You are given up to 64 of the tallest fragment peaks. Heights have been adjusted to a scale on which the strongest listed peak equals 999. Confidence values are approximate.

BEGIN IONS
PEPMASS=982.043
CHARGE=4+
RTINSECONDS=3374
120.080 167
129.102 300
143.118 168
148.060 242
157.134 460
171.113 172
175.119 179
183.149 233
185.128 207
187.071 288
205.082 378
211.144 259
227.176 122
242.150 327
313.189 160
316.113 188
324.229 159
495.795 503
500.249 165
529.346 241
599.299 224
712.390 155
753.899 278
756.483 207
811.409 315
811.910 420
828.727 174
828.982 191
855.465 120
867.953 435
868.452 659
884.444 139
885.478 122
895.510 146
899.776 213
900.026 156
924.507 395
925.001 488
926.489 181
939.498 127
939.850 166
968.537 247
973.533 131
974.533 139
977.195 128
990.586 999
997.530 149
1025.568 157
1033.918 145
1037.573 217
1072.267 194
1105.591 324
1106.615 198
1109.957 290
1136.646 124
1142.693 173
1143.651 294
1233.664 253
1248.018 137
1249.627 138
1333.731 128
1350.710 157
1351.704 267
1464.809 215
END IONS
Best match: ALGEEVLDGILDKSSNPLLLILDC[Propionamide]VQDPHNLGAILR
Est. probability: 0.40
Alternative assignments: something else, 0.60
Peak annotations:
y1 +R	175.119
y5	529.346
y7 +NL	756.483
y9 +PH	990.586
y9^2	495.795
y10 +D	1105.591
y11 +Q	1233.664
y13^2 +C[Propionamide]V	753.899
y14^2 +D	811.409
y15^2 +L	867.953
y16^2 +I	924.507
y18^2 +LL	1037.573
y26^2	1464.809
b2 +AL	185.128
b3 +G	242.150
b6 +EEV	599.299
b7 +L	712.390
b9 +DG	884.444
b10 +I	997.530
b18^2	926.489
b19-NH3^2	974.533
b22-H2O^2	1143.651
a2	157.134
internal-LG-CO	143.118
internal-LG	171.113
internal-PL-CO	183.149
internal-GE	187.071
internal-PL	211.144
internal-IL	227.176
internal-GEE	316.113
internal-PLL	324.229
y14^2 isotope	811.910
y15^2 isotope	868.452
y16^2 isotope	925.001

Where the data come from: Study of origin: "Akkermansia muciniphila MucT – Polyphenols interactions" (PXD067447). Sampled organism(s): Akkermansia muciniphila ATCC BAA-835. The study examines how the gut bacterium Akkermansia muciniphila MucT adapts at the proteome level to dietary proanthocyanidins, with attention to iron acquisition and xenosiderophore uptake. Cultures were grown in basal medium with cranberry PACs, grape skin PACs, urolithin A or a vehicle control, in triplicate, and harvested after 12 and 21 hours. Sample conditions: strain: MucT (ATCC BAA-835); material: cells; medium: basal medium; treatment: vehicle control; time: 21 h. Digestion was done with trypsin. These are HCD spectra acquired on Orbitrap Exploris 480.